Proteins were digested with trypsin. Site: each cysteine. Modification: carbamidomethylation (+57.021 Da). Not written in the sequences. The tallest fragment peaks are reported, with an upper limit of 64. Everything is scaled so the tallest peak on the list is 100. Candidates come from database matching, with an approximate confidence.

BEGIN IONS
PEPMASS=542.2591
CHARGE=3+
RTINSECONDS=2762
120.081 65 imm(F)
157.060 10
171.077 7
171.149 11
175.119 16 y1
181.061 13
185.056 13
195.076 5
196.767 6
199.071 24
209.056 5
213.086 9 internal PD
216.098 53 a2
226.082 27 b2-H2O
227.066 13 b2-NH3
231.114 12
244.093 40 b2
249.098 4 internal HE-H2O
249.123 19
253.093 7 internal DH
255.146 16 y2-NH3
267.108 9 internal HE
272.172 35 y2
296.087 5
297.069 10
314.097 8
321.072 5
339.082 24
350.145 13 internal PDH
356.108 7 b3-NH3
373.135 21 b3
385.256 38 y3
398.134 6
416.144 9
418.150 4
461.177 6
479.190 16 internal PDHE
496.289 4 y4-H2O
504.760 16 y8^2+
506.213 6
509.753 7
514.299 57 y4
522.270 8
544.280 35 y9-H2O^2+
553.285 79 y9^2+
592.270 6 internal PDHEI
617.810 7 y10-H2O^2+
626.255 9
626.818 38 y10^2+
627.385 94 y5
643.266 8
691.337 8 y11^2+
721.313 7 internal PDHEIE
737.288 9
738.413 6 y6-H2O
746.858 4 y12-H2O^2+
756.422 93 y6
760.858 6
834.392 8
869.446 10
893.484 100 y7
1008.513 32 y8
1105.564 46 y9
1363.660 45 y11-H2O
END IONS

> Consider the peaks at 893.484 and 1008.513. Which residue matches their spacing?
With a residue mass of 115.027, aspartate (D) matches the gap of 115.029.

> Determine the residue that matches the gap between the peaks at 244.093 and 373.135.
Gap: 129.042 | Match: glutamate (E) | Residue mass: 129.043

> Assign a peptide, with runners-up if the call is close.
NEEFPDHEIELPR
Conf.: 0.99